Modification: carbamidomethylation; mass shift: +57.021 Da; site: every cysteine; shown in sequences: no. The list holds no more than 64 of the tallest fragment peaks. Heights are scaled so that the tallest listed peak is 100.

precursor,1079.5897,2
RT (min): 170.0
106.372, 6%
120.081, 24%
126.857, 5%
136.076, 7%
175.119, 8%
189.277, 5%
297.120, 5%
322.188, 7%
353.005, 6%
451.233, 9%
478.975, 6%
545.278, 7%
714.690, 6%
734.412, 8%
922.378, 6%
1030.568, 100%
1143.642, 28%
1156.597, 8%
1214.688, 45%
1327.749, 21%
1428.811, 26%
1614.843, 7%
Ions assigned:
- 1030.568: b10
- 1214.688: b12
- 1428.811: b14
- 175.119: y1
Ranking:
- LAAGHELQPLAIVDQRPSSR (tentative)
Neutral mass: 2157.165 Da

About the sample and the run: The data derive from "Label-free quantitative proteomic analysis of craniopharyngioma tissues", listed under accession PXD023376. Biological source: Homo sapiens. The sample: material: tumor tissue; clinical group: adamantinomatous craniopharyngioma. Proteins were cut into peptides with trypsin. For these measurements the instrument was Q Exactive Plus and fragmentation was done by HCD.